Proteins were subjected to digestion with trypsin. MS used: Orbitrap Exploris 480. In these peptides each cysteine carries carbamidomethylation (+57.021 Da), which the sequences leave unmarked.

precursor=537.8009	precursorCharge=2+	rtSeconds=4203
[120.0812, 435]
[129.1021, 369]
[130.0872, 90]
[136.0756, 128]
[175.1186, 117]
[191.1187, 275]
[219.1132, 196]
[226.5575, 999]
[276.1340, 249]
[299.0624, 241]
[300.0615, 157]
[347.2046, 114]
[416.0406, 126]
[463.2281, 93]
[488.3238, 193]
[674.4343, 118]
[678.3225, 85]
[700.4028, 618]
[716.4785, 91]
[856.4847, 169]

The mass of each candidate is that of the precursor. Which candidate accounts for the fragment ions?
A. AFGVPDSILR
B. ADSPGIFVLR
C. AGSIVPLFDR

A: AFGVPDSILR.

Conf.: 99%
Peaks accounted for: 120.08 -> imm F | 175.12 -> y1 | 191.12 -> a2 | 219.11 -> b2 | 276.13 -> b3 | 488.32 -> y4 | 700.40 -> y6 | 856.48 -> y8